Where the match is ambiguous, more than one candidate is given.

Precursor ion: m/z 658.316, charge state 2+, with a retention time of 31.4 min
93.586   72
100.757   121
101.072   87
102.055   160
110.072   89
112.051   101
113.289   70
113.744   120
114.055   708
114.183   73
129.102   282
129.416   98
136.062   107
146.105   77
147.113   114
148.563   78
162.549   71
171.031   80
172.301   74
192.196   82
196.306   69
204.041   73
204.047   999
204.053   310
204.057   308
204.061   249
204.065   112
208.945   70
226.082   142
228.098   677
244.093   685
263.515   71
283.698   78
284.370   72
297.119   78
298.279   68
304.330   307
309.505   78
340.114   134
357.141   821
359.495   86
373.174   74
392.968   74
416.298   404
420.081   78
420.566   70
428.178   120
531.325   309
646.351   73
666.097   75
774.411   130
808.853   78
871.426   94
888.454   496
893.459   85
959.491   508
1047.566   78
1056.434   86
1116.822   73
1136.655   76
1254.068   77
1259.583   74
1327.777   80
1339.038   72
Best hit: (ac)-ANEANQDDRLK
Confidence: 0.99
Modifications: acetylation on the N-terminus
Calculated monoisotopic mass: 1314.6164 Da
Share of listed intensity explained: 53%
Bonds covered: 10 of 10
Neutral mass: 1314.617 Da
Stretches of unproven order: none
Peak labels:
101.072	imm(Q)
102.055	imm(E)
114.055	b1
129.102	y1-H2O
147.113	y1
226.082	internal NE-H2O
228.098	b2
244.093	internal NE
340.114	b3-NH3
357.141	b3
416.298	y3
428.178	b4
531.325	y4
646.351	y5
774.411	y6
871.426	y7-NH3
888.454	y7
959.491	y8
1056.434	b9

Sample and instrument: Digested with trypsin. The measurements were made on Q Exactive.